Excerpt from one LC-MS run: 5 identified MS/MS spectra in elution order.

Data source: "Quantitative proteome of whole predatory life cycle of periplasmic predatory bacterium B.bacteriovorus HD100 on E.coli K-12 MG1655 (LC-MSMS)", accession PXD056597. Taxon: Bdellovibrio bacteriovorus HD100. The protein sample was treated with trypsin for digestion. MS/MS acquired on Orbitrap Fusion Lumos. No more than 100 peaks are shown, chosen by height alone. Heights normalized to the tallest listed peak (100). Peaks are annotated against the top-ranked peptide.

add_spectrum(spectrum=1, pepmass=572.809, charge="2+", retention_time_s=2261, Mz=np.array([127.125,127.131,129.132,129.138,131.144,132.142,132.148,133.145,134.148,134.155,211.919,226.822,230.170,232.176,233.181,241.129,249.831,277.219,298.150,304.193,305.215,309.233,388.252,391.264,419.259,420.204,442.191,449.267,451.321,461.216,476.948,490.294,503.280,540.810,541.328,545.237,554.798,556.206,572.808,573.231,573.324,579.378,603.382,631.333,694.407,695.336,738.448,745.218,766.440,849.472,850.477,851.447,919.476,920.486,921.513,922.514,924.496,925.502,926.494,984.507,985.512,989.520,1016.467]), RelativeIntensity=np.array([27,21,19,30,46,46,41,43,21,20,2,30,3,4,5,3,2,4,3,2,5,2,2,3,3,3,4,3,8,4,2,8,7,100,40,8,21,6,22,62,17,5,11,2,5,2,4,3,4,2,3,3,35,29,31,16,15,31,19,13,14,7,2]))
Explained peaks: 419.259 b1 | 490.294 b2 | 603.382 b3 | 766.440 b4 | 391.264 a1 | 738.448 a4 | 540.810 parent-CH4SO++ | 572.808 parent++ | 305.215 intact tag | 127.125 reporter ion | 127.131 reporter ion | 129.132 reporter ion | 129.138 reporter ion | 131.144 reporter ion | 132.142 reporter ion | 132.148 reporter ion | 133.145 reporter ion | 134.148 reporter ion | 134.155 reporter ion
ID: [+304.2071]-NAIYGM[+15.9949]R
How sure: 90%
Close rivals: none
Cleavages seen: 4 of 6

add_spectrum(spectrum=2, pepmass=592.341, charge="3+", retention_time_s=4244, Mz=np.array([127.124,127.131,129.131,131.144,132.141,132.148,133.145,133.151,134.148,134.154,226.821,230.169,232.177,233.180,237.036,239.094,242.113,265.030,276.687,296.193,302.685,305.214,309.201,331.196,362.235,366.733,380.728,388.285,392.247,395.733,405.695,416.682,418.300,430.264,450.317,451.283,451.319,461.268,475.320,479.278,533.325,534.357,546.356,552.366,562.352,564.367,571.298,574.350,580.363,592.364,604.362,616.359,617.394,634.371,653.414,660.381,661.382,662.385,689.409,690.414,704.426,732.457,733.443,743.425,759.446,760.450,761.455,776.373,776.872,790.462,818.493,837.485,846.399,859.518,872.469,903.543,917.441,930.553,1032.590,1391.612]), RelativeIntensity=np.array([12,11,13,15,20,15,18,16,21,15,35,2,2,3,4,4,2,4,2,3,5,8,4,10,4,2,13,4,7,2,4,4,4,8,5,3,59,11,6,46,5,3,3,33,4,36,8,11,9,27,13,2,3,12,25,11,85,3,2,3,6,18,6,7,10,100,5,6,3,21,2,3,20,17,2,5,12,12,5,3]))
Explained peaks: 451.319 y1 | 580.363 y2 | 743.425 y3 | 872.469 y4 | 418.300 b1 | 533.325 b2 | 634.371 b3 | 733.443 b4 | 790.462 b5 | 903.543 b6 | 1032.590 b7 | 562.352 y2-H2O | 616.359 b3-H2O | 305.214 intact tag | 127.124 reporter ion | 127.131 reporter ion | 129.131 reporter ion | 131.144 reporter ion | 132.141 reporter ion | 132.148 reporter ion | 133.145 reporter ion | 133.151 reporter ion | 134.148 reporter ion | 134.154 reporter ion
ID: [+304.2071]-LDTVGLEYEK[+304.2071]
How sure: 99%
Close rivals: none
Cleavages seen: 9 of 9

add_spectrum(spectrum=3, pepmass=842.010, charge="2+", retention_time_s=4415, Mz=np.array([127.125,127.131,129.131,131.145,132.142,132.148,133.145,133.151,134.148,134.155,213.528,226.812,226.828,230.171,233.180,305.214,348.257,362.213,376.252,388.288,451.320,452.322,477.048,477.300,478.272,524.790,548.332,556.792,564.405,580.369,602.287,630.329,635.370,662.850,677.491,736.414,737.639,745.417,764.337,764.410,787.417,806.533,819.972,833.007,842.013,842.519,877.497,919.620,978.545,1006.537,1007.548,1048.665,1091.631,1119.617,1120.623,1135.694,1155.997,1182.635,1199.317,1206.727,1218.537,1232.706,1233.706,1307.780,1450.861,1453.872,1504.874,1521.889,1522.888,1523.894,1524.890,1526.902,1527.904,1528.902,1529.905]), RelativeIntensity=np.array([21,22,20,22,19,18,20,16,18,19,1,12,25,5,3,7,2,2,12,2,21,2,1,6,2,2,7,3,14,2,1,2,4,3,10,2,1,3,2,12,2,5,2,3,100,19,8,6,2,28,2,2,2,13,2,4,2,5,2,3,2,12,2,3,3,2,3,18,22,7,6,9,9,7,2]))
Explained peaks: 451.320 y1 | 564.405 y2 | 677.491 y3 | 806.533 y4 | 919.620 y5 | 1048.665 y6 | 1135.694 y7 | 1206.727 y8 | 1307.780 y9 | 376.252 b1 | 477.300 b2 | 548.332 b3 | 635.370 b4 | 764.410 b5 | 877.497 b6 | 1006.537 b7 | 1119.617 b8 | 1232.706 b9 | 348.257 a1 | 736.414 a5 | 978.545 a7 | 1091.631 a8 | 833.007 parent-H2O++ | 842.013 parent++ | 305.214 intact tag | 127.125 reporter ion | 127.131 reporter ion | 129.131 reporter ion | 131.145 reporter ion | 132.142 reporter ion | 132.148 reporter ion | 133.145 reporter ion | 133.151 reporter ion | 134.148 reporter ion | 134.155 reporter ion | 452.322 y1 iso1 | 842.519 parent++ iso1 | 1007.548 b7 iso1 | 1120.623 b8 iso1 | 1233.706 b9 iso1
ID: [+304.2071]-ATASELEILK[+304.2071]
How sure: 99%
Close rivals: none
Cleavages seen: 9 of 9

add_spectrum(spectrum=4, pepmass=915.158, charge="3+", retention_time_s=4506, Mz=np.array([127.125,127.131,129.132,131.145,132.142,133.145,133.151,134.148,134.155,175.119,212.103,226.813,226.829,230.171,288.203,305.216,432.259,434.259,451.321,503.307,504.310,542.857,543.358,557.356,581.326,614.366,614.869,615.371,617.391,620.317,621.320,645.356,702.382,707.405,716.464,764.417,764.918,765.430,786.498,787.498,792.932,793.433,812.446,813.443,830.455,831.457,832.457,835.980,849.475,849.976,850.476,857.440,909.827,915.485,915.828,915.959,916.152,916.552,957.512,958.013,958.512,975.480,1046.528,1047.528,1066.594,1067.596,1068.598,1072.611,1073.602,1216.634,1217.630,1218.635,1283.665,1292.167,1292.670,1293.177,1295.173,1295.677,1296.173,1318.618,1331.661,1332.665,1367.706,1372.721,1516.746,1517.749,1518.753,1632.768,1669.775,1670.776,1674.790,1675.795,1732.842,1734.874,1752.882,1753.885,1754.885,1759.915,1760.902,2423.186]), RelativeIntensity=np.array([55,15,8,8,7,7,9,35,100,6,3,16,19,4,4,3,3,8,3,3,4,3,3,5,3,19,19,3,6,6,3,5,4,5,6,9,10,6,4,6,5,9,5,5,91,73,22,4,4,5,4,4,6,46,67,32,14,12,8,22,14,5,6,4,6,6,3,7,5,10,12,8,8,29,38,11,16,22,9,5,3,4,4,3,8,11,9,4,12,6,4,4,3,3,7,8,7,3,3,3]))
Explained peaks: 175.119 y1 | 288.203 y2 | 432.259 y4 | 620.317 y6 | 830.455 y8 | 1046.528 y10 | 1216.634 y12 | 1331.661 y13 | 1516.746 y15 | 434.259 b1 | 581.326 b2 | 614.366 b5++ | 764.417 b8++ | 792.932 b9++ | 849.475 b10++ | 957.512 b12++ | 812.446 y8-H2O | 305.216 intact tag | 127.125 reporter ion | 127.131 reporter ion | 129.132 reporter ion | 131.145 reporter ion | 132.142 reporter ion | 133.145 reporter ion | 133.151 reporter ion | 134.148 reporter ion | 134.155 reporter ion | 614.869 b5++ iso1 | 615.371 b5++ iso2 | 621.320 y6 iso1 | 764.918 b8++ iso1 | 793.433 b9++ iso1 | 831.457 y8 iso1 | 832.457 y8 iso2 | 849.976 b10++ iso1 | 850.476 b10++ iso2 | 1047.528 y10 iso1 | 1217.630 y12 iso1 | 1218.635 y12 iso2 | 1332.665 y13 iso1 | 1517.749 y15 iso1 | 1518.753 y15 iso2
ID: [+304.2071]-EFK[+304.2071]VDGQDGITDPIGMSGIR
How sure: 99%
Close rivals: none
Cleavages seen: 12 of 19

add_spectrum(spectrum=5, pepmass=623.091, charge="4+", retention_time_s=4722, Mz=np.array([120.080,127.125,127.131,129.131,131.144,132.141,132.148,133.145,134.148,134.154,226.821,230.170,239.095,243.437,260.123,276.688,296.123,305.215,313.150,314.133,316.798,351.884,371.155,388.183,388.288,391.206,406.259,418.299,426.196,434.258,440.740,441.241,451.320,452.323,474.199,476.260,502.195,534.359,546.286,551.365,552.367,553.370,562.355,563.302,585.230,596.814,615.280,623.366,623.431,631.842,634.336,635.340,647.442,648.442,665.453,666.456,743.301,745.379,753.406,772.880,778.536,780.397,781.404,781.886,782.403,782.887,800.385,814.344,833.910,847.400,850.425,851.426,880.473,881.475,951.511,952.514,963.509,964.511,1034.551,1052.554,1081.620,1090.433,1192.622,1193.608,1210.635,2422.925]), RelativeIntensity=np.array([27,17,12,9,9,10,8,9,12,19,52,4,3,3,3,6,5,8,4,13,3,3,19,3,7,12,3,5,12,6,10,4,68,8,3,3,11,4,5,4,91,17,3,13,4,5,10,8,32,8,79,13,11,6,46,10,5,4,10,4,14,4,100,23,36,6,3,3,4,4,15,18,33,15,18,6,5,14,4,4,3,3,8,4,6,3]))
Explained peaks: 451.320 y1 | 552.367 y2 | 276.688 y2++ | 665.453 y3 | 778.536 y4 | 1081.620 y7 | 434.258 b1 | 563.302 b2 | 634.336 b3 | 781.404 b4 | 880.473 b5 | 951.511 b6 | 1052.554 b7 | 1210.635 b9 | 534.359 y2-H2O | 647.442 y3-H2O | 1034.551 b7-H2O | 1192.622 b9-H2O | 406.259 a1 | 753.406 a4 | 260.123 internal TGT | 296.123 internal PTD-H2O | 314.133 internal PTD | 371.155 internal PTDG | 502.195 internal PTDGM | 615.280 internal PTDGMI | 120.080 imm F | 305.215 intact tag | 127.125 reporter ion | 127.131 reporter ion | 129.131 reporter ion | 131.144 reporter ion | 132.141 reporter ion | 132.148 reporter ion | 133.145 reporter ion | 134.148 reporter ion | 134.154 reporter ion | 452.323 y1 iso1 | 553.370 y2 iso1 | 635.340 b3 iso1 | 648.442 y3-H2O iso1 | 666.456 y3 iso1 | 782.403 b4 iso1 | 881.475 b5 iso1 | 952.514 b6 iso1
ID: [+304.2071]-EEAFVATGTPTDGMILTK[+304.2071]
How sure: 99%
Close rivals: none
Cleavages seen: 13 of 17